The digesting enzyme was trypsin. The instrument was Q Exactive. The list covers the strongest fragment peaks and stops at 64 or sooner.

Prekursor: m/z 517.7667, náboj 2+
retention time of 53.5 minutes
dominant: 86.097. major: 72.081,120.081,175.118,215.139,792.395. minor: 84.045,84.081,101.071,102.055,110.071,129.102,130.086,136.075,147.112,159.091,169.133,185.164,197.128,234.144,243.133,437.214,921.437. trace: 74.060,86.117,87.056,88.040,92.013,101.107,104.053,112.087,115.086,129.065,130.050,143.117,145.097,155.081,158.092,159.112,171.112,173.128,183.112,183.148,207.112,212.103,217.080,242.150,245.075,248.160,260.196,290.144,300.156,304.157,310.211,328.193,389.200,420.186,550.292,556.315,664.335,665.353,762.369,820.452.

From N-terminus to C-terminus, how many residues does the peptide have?
It has 9 residues.

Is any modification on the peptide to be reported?
No modification to report.

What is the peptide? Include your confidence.
LEGANLFDR
Conf.: 0.99
Other contenders: none close

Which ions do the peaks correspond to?
175.118 = y1, 290.144 = y2, 437.214 = y3, 550.292 = y4, 664.335 = y5, 792.395 = y7, 921.437 = y8, 243.133 = b2, 300.156 = b3, 158.092 = y1-NH3, 420.186 = y3-NH3, 215.139 = a2, 101.071 = internal GA-CO, 129.065 = internal GA, 84.045 = immonium E-H2O, 86.097 = immonium L/I, 87.056 = immonium N, 88.040 = immonium D, 102.055 = immonium E, 112.087 = immonium R-NH3, 120.081 = immonium F

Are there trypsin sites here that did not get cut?
No missed sites.